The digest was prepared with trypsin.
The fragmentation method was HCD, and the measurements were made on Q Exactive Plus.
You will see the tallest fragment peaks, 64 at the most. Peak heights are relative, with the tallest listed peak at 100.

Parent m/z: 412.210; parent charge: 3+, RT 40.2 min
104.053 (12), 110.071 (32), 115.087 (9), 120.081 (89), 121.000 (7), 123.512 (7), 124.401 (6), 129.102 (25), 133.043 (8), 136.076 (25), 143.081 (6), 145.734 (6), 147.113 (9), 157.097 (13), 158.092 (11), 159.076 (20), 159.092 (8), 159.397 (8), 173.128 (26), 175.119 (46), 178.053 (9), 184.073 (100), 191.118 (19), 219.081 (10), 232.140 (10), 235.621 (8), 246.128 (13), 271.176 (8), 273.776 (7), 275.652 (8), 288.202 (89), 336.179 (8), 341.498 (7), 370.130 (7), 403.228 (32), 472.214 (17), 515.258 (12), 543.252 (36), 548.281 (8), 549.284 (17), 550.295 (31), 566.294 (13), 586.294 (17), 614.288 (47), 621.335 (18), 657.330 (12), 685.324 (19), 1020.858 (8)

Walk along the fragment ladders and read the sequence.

Charge 3+ and m/z 412.210 put the neutral mass of the precursor at 1233.608 Da.

y ions in order from the C-terminus, measured from water plus a proton (19.018):
y1 175.119: +156.101 = R
y2 288.202: +113.083 = L/I
y3 403.228: +115.026 = D
y4 550.295: +147.067 = F
y5 621.335: +71.040 = A
Delta (MH+ - last y): 613.28 = a gap, not read here

Here is the b series, read from the N-terminus and starting from a proton (1.007):
b? 472.214: +471.207 = a gap, not read here
b? 543.252: +71.038 = A
b? 614.288: +71.036 = A
b? 685.324: +71.036 = A

What the steps support is <gap 471.207>AAAFDLR; they leave the rest open. L is written for L/I.

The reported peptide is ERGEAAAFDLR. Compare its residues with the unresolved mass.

471.207 Da is ERGE, whose residues add up to 471.208.
Calculated mass 1233.610 Da; observed 1233.608 Da.

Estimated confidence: 99%
Fragment ions: 115.087 is AA-CO internal, 120.081 is immonium F, 143.081 is AA internal, 158.092 is y1-NH3, 175.119 is y1, 271.176 is y2-NH3, 275.652 is y4++, 288.202 is y2, 403.228 is y3, 472.214 is b4, 515.258 is a5, 543.252 is b5, 550.295 is y4, 586.294 is a6, 614.288 is b6, 621.335 is y5, 657.330 is a7, 685.324 is b7